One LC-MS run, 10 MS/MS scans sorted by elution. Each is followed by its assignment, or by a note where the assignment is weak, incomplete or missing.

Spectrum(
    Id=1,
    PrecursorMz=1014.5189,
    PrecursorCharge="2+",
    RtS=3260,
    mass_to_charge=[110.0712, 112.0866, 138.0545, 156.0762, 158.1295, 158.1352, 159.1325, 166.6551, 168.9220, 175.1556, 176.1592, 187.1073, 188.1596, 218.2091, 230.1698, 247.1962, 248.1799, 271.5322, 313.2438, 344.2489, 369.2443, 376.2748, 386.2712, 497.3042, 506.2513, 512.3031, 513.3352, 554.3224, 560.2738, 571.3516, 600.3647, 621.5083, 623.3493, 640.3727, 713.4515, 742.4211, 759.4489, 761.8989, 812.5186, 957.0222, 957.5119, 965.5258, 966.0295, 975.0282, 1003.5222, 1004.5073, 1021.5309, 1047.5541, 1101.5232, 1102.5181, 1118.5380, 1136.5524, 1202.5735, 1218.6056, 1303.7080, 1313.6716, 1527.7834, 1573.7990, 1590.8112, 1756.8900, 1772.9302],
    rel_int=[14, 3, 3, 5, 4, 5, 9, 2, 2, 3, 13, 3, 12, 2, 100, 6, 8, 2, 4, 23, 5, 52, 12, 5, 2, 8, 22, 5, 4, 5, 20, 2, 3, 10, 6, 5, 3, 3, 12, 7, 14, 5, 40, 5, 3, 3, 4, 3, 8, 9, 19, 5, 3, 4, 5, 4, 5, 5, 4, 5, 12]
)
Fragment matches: 110.07 immonium H, 112.09 immonium R-NH3, 230.17 tag ion, 376.27 y1, 386.27 b1, 497.30 b2-NH3, 513.34 y2, 554.32 b3-NH3, 571.35 b3, 600.36 y3, 640.37 b4-H3PO4, 713.45 y4, 812.52 y5, 965.53 prec-H3PO4^2, 1003.52 b7-H3PO4, 1118.54 b8-H3PO4
Call: (tmt)-RQGS(ph)FSEDVISHK(tmt), probability 65%; (tmt)-RQGSFS(ph)EDVISHK(tmt), probability 35%
These differ only in where the modification sits.
Protein match: Microtubule-actin cross-linking factor 1, isoforms 1/2/3/4/5 (MACF1, Q9UPN3)
Precursor neutral mass: 2027.023 Da

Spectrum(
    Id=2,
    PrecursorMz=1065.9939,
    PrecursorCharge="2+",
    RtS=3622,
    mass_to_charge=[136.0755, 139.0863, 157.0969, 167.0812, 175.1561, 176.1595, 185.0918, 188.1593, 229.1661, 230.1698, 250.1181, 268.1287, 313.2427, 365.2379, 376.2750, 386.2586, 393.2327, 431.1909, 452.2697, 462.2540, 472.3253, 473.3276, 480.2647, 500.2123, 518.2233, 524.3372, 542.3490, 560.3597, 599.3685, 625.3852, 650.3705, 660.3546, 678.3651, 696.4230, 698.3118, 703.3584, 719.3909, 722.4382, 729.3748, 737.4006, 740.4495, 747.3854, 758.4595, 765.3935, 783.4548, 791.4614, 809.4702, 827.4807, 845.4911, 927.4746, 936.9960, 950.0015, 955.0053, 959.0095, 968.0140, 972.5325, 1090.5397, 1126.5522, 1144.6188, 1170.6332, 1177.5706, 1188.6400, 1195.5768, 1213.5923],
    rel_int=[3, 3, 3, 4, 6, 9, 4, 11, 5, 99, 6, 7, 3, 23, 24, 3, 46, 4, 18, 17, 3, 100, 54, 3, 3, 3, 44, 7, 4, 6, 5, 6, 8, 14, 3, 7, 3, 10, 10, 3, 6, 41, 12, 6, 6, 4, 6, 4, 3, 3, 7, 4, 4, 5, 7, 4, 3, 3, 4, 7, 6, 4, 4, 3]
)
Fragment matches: 136.08 immonium Y, 157.10 internal SP-CO, 167.08 internal SP-H2O, 185.09 internal SP, 230.17 tag ion, 365.24 a1, 376.28 y1, 393.23 b1, 452.27 a2, 462.25 b2-H2O, 473.33 y2, 480.26 b2, 542.35 y3-H2O, 560.36 y3, 650.37 a4, 660.35 b4-H2O, 678.37 b4, 740.45 y5-H2O, 747.39 b5-H3PO4, 758.46 y5, 827.48 y6-H3PO4, 1188.64 y9-H3PO4
Call: (tmt)-YSPTS(ph)PTYS(ph)PTSPK(tmt), probability 50%; (tmt)-YSPTS(ph)PT(ph)YSPTSPK(tmt), probability 25%; (tmt)-YSPTS(ph)PTYSPTS(ph)PK(tmt), probability 10%; (tmt)-YSPTS(ph)PTYSPT(ph)SPK(tmt), probability 5%
These differ only in where the modification sits.
Protein match: DNA-directed RNA polymerase II subunit RPB1 (POLR2A, P24928)
Precursor neutral mass: 2129.973 Da

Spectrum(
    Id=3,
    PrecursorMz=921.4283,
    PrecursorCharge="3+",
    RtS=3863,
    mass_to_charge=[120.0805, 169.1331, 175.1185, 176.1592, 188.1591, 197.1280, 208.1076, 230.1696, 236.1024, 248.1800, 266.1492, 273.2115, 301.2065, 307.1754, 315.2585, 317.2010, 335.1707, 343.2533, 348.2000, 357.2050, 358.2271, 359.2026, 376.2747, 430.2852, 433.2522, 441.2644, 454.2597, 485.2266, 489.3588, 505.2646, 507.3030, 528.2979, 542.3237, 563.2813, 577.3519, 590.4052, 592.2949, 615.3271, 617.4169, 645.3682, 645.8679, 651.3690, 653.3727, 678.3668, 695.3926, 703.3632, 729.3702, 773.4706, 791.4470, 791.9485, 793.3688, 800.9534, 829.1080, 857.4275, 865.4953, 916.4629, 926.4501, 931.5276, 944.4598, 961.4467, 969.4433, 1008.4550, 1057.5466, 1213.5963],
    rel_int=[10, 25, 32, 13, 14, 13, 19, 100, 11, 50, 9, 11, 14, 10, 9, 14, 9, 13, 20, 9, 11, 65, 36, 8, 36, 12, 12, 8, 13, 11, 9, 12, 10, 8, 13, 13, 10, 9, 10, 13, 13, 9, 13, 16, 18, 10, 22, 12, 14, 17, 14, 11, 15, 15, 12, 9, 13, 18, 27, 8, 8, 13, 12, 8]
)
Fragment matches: 175.12 y1, 230.17 tag ion, 273.21 a1, 301.21 b1, 348.20 y6-H3PO4^2, 358.23 b2, 359.20 y3, 433.25 y8-H3PO4^2, 441.26 b3-CH4SO, 505.26 b3, 528.30 b4-CH4SO, 592.29 b4, 615.33 b5-CH4SO, 645.37 y12-H3PO4^2, 645.87 y12-H3PO4^2 iso1, 695.39 y6-H3PO4, 729.37 b6-CH4SO, 793.37 b6, 857.43 b7-CH4SO, 865.50 y8-H3PO4, 944.46 b8-CH4SO, 1008.46 b8, 1057.55 b9-CH4SO
Call: (tmt)-AGM(ox)SSNQSISS(ph)PVLDAVPRT(ph)PSR, probability 65%; (tmt)-AGM(ox)SSNQSIS(ph)SPVLDAVPRT(ph)PSR, probability 15%; (tmt)-AGM(ox)SS(ph)NQSISSPVLDAVPRT(ph)PSR, probability 15%
These differ only in where the modification sits.
Protein match: Serine/arginine repetitive matrix protein 2 (SRRM2, Q9UQ35)
Precursor neutral mass: 2761.263 Da

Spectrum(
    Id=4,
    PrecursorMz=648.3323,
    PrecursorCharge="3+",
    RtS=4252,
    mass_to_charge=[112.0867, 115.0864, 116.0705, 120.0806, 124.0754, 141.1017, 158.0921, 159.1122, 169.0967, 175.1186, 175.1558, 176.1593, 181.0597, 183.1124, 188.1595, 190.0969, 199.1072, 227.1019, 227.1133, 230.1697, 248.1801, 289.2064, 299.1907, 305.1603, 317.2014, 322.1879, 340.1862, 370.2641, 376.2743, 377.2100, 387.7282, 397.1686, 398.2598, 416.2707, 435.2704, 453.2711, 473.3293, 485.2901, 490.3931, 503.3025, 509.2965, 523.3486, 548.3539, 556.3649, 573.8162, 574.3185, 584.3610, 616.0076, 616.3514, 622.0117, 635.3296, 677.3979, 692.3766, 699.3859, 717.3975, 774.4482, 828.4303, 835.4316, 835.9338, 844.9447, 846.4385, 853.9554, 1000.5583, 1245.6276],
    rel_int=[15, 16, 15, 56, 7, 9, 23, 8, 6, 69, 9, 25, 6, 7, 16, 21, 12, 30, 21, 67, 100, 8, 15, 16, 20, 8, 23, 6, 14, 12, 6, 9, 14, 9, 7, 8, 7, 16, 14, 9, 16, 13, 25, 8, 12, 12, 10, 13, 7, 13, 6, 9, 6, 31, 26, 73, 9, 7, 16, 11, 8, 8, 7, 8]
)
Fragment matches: 112.09 immonium R-NH3, 120.08 immonium F, 158.09 y1-NH3, 175.12 y1, 230.17 tag ion, 289.21 a1, 305.16 y2-NH3, 317.20 b1, 322.19 y2, 340.19 internal PEL, 387.73 y6^2, 398.26 b2-H2O, 416.27 b2, 435.27 y3, 453.27 internal PELI, 485.29 b3-H3PO4, 509.30 y8^2, 548.35 y4, 573.82 y9^2, 574.32 y9^2 iso1, 584.36 b4-H3PO4, 677.40 y5, 699.39 b5-H3PO4, 774.45 y6, 828.43 b6-H3PO4, 1000.56 y8-NH3
Call: (tmt)-SVS(ph)VDESRPELIFR, probability 85%; (tmt)-S(ph)VSVDESRPELIFR, probability 10%; (tmt)-SVSVDES(ph)RPELIFR, probability 5%
These differ only in where the modification sits.
Protein match: Autophagy-related protein 2 homolog B (ATG2B, Q96BY7)
Precursor neutral mass: 1941.975 Da

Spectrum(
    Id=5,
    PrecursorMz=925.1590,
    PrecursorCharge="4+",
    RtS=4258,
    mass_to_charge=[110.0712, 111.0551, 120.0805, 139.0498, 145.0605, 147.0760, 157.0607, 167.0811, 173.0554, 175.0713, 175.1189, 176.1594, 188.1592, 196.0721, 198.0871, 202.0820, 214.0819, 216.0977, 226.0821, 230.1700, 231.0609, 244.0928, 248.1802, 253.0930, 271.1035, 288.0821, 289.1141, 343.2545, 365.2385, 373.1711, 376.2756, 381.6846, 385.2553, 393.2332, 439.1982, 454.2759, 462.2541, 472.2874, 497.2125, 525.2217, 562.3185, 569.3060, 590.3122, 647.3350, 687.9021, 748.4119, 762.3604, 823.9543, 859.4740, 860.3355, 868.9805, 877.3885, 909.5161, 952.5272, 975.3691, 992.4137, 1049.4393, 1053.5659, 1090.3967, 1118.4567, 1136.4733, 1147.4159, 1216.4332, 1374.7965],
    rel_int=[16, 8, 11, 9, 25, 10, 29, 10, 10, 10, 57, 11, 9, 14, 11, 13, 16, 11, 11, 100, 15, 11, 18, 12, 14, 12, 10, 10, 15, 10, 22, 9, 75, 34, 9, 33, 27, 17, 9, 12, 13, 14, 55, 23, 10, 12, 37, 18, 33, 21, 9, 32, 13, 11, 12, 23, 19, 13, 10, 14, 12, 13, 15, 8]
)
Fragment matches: 120.08 immonium F, 145.06 internal GS, 147.08 internal SS-CO, 157.06 internal SS-H2O, 173.06 internal GD, 175.07 internal SS, 175.12 y1, 198.09 internal SQ-H2O, 202.08 internal SGG, 216.10 internal SQ, 230.17 tag ion, 231.06 internal DD, 288.08 internal GDD, 289.11 internal SSGG, 365.24 a1, 385.26 y3, 393.23 b1, 454.28 y4-H3PO4, 462.25 b2-H3PO4, 569.31 y5-H3PO4, 590.31 b3-H3PO4, 647.34 b4-H3PO4, 687.90 y10-H3PO4^2, 762.36 b5-H3PO4, 823.95 y13-H3PO4^2, 859.47 y14-H3PO4^2, 860.34 b5, 877.39 b6-H3PO4, 952.53 y16-H3PO4^2, 975.37 b6, 992.41 b7-H3PO4, 1049.44 b8-H3PO4, 1090.40 b7, 1136.47 b9-H3PO4, 1147.42 b8, 1216.43 b9-H2O, 1374.80 y10-H3PO4
Call: (tmt)-YS(ph)QGDDDGSSSSGGSSVAGSQSTLFK(tmt)DS(ph)PLR, probability 80%; (tmt)-YS(ph)QGDDDGSSSSGGSSVAGSQS(ph)TLFK(tmt)DSPLR, probability 10%; (tmt)-YS(ph)QGDDDGSSSSGGSSVAGSQST(ph)LFK(tmt)DSPLR, probability 5%
These differ only in where the modification sits.
Protein match: SUN domain-containing protein 2 (SUN2, Q9UH99)
Precursor neutral mass: 3696.607 Da

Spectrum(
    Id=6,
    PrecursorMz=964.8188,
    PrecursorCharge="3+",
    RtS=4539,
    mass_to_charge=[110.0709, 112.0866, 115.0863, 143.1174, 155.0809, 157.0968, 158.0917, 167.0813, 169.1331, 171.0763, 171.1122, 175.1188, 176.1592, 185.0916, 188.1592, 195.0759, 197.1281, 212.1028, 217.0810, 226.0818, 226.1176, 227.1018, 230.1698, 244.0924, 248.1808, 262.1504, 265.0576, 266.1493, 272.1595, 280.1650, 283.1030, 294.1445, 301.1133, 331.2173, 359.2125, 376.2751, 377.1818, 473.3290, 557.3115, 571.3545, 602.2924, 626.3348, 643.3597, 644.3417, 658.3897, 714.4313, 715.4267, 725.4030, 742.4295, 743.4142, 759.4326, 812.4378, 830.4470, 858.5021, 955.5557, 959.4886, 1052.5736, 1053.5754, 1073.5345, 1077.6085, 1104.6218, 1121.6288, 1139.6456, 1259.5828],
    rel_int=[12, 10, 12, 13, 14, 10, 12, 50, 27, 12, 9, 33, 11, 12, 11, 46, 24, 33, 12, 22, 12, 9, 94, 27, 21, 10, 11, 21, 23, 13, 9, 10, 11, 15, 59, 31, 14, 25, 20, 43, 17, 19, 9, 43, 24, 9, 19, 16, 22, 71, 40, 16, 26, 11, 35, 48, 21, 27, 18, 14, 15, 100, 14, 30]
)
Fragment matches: 112.09 immonium R-NH3, 143.12 internal GI-CO, 157.10 internal SP-CO, 158.09 y1-NH3, 167.08 internal SP-H2O, 169.13 internal PV-CO, 171.11 internal GI, 175.12 y1, 185.09 internal SP, 197.13 internal PV, 217.08 internal SE, 226.08 internal EN-H2O, 230.17 tag ion, 244.09 internal EN, 262.15 y2, 265.06 internal PS(ph), 283.10 internal NEG-H2O, 301.11 internal NEG, 331.22 a1, 359.21 b1, 557.31 b3, 571.35 y5, 626.33 b4-H2O, 644.34 b4, 658.39 y6, 725.40 b5-H2O, 743.41 b5, 759.43 y7, 812.44 b6-H2O, 830.45 b6, 858.50 y8, 955.56 y9, 959.49 b7, 1073.53 b8, 1121.63 y11-H3PO4, 1259.58 b10
Call: (tmt)-EPTSVSENEGISTIPS(ph)PVTSPVLSR, probability 70%; (tmt)-EPTSVSENEGIST(ph)IPSPVTSPVLSR, probability 15%; (tmt)-EPTSVSENEGIS(ph)TIPSPVTSPVLSR, probability 15%
These differ only in where the modification sits.
Protein match: Phospholipase DDHD1 (DDHD1, Q8NEL9)
Precursor neutral mass: 2891.435 Da

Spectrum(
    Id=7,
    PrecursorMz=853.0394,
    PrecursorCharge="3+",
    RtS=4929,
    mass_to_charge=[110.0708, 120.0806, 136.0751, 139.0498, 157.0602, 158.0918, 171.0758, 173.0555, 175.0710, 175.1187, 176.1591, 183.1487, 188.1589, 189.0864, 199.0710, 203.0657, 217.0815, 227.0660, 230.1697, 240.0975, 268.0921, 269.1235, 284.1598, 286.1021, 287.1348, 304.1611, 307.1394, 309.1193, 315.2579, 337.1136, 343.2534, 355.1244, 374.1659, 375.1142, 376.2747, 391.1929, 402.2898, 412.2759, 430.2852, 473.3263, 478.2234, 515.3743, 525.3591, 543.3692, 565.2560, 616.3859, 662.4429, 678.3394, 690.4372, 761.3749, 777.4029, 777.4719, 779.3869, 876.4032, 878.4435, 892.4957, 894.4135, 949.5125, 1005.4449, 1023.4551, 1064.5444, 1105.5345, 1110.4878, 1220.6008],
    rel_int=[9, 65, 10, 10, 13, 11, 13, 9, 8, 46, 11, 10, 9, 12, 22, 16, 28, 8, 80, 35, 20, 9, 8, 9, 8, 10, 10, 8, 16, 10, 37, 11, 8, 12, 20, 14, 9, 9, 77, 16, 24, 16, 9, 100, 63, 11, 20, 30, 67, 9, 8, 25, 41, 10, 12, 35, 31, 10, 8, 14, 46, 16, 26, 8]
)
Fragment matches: 120.08 immonium F, 157.06 internal SS-H2O, 158.09 y1-NH3, 173.06 internal DG, 175.07 internal SS, 175.12 y1, 189.09 internal ES-CO, 199.07 internal ES-H2O, 203.07 internal SD, 217.08 internal ES, 230.17 tag ion, 287.13 y2-NH3, 304.16 y2, 315.26 a1, 343.25 b1, 374.17 y3-NH3, 375.11 internal SDGD, 391.19 y3, 402.29 a2, 412.28 b2-H2O, 430.29 b2, 478.22 y4, 515.37 a3, 525.36 b3-H2O, 543.37 b3, 565.26 y5, 662.44 a4, 678.34 y6, 690.44 b4, 761.37 y7-H2O, 777.47 b5, 779.39 y7, 876.40 y8-H2O, 892.50 b6, 894.41 y8, 949.51 b7, 1005.44 y9-H2O, 1023.46 y9, 1064.54 b8, 1110.49 y10, 1220.60 b10-H3PO4
Call: (tmt)-LSLFSDGDSS(ph)ESEDTLSSSER, probability 60%; (tmt)-LSLFSDGDS(ph)SESEDTLSSSER, probability 35%
These differ only in where the modification sits.
Protein match: Serine/threonine-protein kinase VRK3 (VRK3, Q8IV63)
Precursor neutral mass: 2556.096 Da

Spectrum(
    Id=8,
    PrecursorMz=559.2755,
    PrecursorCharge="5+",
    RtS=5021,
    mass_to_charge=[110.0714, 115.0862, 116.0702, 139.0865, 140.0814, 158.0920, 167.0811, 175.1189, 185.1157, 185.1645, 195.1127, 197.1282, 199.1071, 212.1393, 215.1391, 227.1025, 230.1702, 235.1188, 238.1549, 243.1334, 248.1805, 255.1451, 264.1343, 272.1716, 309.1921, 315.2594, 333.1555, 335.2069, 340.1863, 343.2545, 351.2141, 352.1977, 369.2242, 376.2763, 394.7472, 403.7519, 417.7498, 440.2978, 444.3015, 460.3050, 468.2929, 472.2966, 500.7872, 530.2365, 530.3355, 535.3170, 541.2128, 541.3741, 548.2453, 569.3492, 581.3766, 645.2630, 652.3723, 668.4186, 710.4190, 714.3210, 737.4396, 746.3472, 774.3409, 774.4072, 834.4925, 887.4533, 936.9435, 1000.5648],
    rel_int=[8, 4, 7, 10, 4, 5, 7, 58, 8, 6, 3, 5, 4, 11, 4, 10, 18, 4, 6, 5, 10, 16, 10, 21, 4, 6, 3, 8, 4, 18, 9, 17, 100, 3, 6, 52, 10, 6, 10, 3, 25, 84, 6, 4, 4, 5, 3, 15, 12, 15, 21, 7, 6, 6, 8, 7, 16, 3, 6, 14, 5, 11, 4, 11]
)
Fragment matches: 110.07 immonium H, 158.09 y1-NH3, 175.12 y1, 185.12 y3^2, 195.11 internal PP, 197.13 internal PV, 199.11 internal EP-CO, 215.14 internal EL-CO, 227.10 internal EP, 230.17 tag ion, 235.12 internal PH, 243.13 internal EL, 255.15 y2-NH3, 272.17 y2, 315.26 a1, 340.19 internal PEL, 343.25 b1, 351.21 y3-H2O, 352.20 y3-NH3, 369.22 y3, 444.30 a2, 468.29 y4, 472.30 b2, 548.25 internal PPHTD, 569.35 b3, 581.38 y5, 668.42 b4, 710.42 y6, 737.44 b5-H3PO4, 834.49 b6-H3PO4
Call: (tmt)-LEPVS(ph)PPS(ph)PPHTDPELELVPPR, probability 75%; (tmt)-LEPVS(ph)PPSPPHT(ph)DPELELVPPR, probability 20%
These differ only in where the modification sits.
Protein match: Nuclear receptor corepressor 2 (NCOR2, Q9Y618)
Precursor neutral mass: 2791.341 Da

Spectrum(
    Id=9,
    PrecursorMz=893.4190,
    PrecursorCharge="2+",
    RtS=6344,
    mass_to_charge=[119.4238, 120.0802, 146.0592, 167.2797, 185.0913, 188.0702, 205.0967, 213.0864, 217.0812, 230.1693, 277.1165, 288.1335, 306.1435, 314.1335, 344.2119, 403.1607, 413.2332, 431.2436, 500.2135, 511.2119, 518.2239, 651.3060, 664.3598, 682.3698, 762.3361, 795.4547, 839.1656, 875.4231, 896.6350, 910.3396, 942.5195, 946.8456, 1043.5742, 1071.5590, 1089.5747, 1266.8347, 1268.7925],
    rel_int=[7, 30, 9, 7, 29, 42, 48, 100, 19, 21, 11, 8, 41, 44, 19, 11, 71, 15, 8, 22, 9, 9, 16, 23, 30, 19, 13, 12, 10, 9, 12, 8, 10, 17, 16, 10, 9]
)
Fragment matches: 120.08 immonium F, 185.09 internal PD-CO, 205.10 y1, 213.09 internal PD, 217.08 internal DT, 230.17 tag ion, 277.12 internal FE, 288.13 y2-H2O, 306.14 y2, 314.13 internal PDT, 344.21 b1, 403.16 y3-H2O, 413.23 b2-H3PO4, 500.21 y4-H2O, 511.21 b2, 518.22 y4, 682.37 b5-H3PO4, 762.34 b5-H2O, 795.45 b6-H3PO4, 875.42 b6-H2O, 942.52 b7-H3PO4, 1071.56 b8-H3PO4
Call: (tmt)-NS(ph)PATLFEVPDTW, probability 95%
Protein match: Poly(A)-specific ribonuclease PARN (PARN, O95453)
Precursor neutral mass: 1784.823 Da

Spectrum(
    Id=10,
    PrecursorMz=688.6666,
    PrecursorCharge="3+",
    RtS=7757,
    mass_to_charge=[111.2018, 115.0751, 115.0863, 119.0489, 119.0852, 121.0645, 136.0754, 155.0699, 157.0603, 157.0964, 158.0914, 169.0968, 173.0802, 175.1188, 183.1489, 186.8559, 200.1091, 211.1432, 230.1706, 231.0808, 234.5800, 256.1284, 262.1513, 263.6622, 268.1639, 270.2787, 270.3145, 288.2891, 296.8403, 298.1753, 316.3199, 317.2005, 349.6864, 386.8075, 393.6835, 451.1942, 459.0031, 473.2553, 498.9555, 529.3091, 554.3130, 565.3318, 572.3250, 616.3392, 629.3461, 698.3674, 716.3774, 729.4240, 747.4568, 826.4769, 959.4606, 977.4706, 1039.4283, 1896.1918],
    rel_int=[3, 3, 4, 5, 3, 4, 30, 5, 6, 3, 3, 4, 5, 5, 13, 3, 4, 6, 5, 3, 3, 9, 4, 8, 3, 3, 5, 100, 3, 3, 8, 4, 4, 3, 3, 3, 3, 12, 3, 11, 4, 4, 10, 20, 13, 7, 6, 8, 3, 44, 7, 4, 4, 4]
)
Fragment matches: 136.08 immonium Y, 158.09 y1-NH3, 175.12 y1, 230.17 tag ion, 256.13 internal SPA, 262.15 y2, 268.16 internal PAV, 298.18 internal PIS, 317.20 b1, 473.26 b3-H3PO4, 529.31 y5, 565.33 internal PISPAV, 572.33 b4-H3PO4, 616.34 y6, 629.35 b5-H3PO4, 716.38 b6-H3PO4, 729.42 y7, 826.48 y8, 977.47 b9-H3PO4
Call: (tmt)-SSS(ph)VGSSSSYPISPAVSR, probability 50%; (tmt)-SS(ph)SVGSSSSYPISPAVSR, probability 40%
These differ only in where the modification sits.
Protein match: Plectin (PLEC, Q15149)
Precursor neutral mass: 2062.978 Da

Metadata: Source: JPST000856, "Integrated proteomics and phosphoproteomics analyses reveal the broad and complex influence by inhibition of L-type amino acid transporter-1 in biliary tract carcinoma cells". The analysed material came from Homo sapiens. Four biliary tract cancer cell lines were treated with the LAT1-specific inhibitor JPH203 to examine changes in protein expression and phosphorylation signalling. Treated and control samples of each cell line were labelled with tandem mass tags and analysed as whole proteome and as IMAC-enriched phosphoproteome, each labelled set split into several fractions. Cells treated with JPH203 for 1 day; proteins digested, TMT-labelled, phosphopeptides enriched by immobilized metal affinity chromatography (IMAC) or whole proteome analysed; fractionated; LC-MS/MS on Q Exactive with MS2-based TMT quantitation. Conditions of this sample: strain: KKU-100; material: biliary tract cancer cells; extract: IMAC phosphopeptide enrichment. Proteins were proteolysed with trypsin. What were the spectra measured on? Q Exactive.